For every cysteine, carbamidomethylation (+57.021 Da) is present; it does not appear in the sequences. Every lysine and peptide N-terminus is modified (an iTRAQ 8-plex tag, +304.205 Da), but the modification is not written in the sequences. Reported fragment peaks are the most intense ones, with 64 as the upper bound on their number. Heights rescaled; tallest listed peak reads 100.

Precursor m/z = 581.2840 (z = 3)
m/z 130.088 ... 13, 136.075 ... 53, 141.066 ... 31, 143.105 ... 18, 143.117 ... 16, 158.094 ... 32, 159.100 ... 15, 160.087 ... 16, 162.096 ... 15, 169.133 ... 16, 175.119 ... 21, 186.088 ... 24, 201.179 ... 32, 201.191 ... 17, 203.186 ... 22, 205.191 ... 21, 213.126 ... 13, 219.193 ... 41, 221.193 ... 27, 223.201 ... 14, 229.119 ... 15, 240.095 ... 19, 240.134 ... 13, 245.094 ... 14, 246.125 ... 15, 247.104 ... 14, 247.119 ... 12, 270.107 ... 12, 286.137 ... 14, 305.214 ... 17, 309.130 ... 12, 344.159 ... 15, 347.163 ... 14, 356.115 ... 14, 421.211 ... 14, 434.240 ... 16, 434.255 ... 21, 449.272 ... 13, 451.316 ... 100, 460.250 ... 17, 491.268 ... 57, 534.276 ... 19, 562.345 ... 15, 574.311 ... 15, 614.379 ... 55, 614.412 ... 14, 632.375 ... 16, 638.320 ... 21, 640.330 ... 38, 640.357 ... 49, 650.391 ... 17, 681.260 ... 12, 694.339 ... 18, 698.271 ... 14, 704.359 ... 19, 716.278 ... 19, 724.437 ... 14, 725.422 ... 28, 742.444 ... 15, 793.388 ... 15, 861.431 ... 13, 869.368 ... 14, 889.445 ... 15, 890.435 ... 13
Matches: {"EGM[Oxidation]GTELPM[Oxidation]IGDR": 0.90}
Mods: oxidation on M3 and oxidation on M9; Calculated monoisotopic mass: 1740.8329 Da; Error: -1.6 ppm; Bonds covered: 6 of 12; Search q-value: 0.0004; Protein: peptidylprolyl isomerase (FKBP4, A0ABI7Z705); Position in protein: 40-52; Organism: Felis catus
Interpreted peaks:
m/z 130.088 ... 13 = n/a, 136.075 ... 53 = n/a, 141.066 ... 31 = n/a, 143.105 ... 18 = n/a, 143.117 ... 16 = n/a, 158.094 ... 32 = y1-NH3, 159.100 ... 15 = n/a, 160.087 ... 16 = n/a, 162.096 ... 15 = n/a, 169.133 ... 16 = n/a, 175.119 ... 21 = y1, 186.088 ... 24 = n/a, 201.179 ... 32 = n/a, 201.191 ... 17 = n/a, 203.186 ... 22 = n/a, 205.191 ... 21 = n/a, 213.126 ... 13 = n/a, 219.193 ... 41 = n/a, 221.193 ... 27 = n/a, 223.201 ... 14 = n/a, 229.119 ... 15 = n/a, 240.095 ... 19 = n/a, 240.134 ... 13 = n/a, 245.094 ... 14 = n/a, 246.125 ... 15 = n/a, 247.104 ... 14 = n/a, 247.119 ... 12 = n/a, 270.107 ... 12 = n/a, 286.137 ... 14 = n/a, 305.214 ... 17 = cleaved tag, 309.130 ... 12 = n/a, 344.159 ... 15 = y6-NH3^2, 347.163 ... 14 = y3, 356.115 ... 14 = n/a, 421.211 ... 14 = n/a, 434.240 ... 16 = n/a, 434.255 ... 21 = b1, 449.272 ... 13 = n/a, 451.316 ... 100 = n/a, 460.250 ... 17 = y4, 491.268 ... 57 = b2, 534.276 ... 19 = n/a, 562.345 ... 15 = n/a, 574.311 ... 15 = b3-CH4SO, 614.379 ... 55 = n/a, 614.412 ... 14 = n/a, 632.375 ... 16 = n/a, 638.320 ... 21 = b3, 640.330 ... 38 = n/a, 640.357 ... 49 = n/a, 650.391 ... 17 = n/a, 681.260 ... 12 = n/a, 694.339 ... 18 = n/a, 698.271 ... 14 = n/a, 704.359 ... 19 = n/a, 716.278 ... 19 = n/a, 724.437 ... 14 = n/a, 725.422 ... 28 = n/a, 742.444 ... 15 = n/a, 793.388 ... 15 = n/a, 861.431 ... 13 = n/a, 869.368 ... 14 = n/a, 889.445 ... 15 = n/a, 890.435 ... 13 = n/a

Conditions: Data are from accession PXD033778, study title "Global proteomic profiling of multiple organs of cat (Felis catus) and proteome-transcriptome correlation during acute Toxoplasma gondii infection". In terms of species, the sample is from Felis catus. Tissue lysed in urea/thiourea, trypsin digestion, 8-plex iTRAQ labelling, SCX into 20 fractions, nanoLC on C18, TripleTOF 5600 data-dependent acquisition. Proteolysis was carried out with trypsin. The mass spectrometer used for acquisition was TripleTOF 5600.